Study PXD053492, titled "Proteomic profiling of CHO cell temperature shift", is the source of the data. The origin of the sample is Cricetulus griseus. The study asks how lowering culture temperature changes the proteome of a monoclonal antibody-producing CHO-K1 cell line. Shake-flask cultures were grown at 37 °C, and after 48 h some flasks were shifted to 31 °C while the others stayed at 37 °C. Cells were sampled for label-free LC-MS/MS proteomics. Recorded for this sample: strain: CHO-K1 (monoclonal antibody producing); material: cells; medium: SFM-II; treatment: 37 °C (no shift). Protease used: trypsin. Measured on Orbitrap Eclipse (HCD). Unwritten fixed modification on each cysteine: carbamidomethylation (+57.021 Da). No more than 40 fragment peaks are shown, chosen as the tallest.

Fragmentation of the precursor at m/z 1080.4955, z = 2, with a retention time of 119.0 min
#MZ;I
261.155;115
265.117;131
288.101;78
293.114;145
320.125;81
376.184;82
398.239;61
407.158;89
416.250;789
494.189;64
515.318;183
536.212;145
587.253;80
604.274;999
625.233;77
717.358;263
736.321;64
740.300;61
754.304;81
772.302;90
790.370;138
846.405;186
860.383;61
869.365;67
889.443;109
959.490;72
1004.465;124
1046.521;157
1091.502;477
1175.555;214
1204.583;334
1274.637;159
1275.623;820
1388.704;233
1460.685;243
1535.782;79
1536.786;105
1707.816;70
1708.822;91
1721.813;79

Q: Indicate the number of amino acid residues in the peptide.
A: It contains 20 residues.

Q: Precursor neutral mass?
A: Neutral mass = 2 × (m/z − 1.00728) = 2158.976 Da.

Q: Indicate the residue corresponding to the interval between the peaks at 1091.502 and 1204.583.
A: The match is leucine or isoleucine (L/I): gap 113.081, residue mass 113.084.

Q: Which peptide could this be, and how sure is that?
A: MSSFGDFIALSDVCDVPTAK (99%)

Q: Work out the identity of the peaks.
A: 416.250 y4+, 515.318 y5+ +V, 790.370 y7+ +CD, 889.443 y8+ +V, 1004.465 y9+ +D, 1091.502 y10+ +S, 1204.583 y11+ +L, 1275.623 y12+ +A, 1388.704 y13+ +I, 1535.782 y14+ +F, 1707.816 y16+ +GD, 625.233 b6+, 772.302 b7+ +F, 398.239 y4-H2O+, 288.101 b3-H2O+, 320.125 internal-FGD, 407.158 internal-SFGD, 1536.786 y14+ M+1, 1708.822 y16+ M+1
Probably mixed in: EYFGGFGEVESIELPMDNK (2+, m/z 1080.99): 261.155 y2+, 293.114 b2+, 376.184 y3+, 604.274 y5+, 717.358 y6+, 846.405 y7+, 959.490 y8+, 1046.521 y9+, 1175.555 y10+, 1460.685 y13+